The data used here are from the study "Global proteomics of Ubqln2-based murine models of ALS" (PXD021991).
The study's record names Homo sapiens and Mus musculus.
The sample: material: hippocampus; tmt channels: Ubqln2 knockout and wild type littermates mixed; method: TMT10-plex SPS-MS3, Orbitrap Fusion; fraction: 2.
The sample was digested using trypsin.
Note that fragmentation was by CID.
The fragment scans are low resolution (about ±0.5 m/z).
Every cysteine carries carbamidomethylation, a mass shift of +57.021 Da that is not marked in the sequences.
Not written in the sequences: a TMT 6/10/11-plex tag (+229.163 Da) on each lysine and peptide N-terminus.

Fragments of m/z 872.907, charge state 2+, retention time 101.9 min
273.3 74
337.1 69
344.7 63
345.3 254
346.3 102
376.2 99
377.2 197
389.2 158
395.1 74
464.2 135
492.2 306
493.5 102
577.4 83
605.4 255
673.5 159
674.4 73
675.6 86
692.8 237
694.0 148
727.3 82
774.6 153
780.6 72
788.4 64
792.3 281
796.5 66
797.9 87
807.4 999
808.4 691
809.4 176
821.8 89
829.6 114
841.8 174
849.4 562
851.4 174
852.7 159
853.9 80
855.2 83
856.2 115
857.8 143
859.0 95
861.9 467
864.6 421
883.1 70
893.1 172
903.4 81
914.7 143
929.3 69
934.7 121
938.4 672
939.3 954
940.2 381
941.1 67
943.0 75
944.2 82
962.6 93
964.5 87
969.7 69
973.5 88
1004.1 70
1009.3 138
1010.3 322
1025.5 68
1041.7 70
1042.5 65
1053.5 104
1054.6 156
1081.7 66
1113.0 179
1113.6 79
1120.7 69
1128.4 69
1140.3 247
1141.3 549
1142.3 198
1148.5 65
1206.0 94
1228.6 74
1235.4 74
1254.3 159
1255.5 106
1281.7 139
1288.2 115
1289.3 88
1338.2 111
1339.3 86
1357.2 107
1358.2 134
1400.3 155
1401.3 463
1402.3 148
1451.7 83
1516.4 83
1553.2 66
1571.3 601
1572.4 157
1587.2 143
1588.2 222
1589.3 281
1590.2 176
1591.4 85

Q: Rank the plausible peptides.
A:
* DFLSDMAMSEVDR: confident, 99%

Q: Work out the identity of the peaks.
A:
- 389.2: y3
- 938.4: y8
- 1053.5: y9
- 345.3: b1
- 492.2: b2
- 1009.3: b7
- 273.3: y2-NH3
- 395.1: y7-H2O²⁺
- 1235.4: y11-H2O
- 464.2: a2
- 577.4: a3
- 605.4: b3 or y5
- 807.4: y7 or b5
- 1140.3: y10 or b8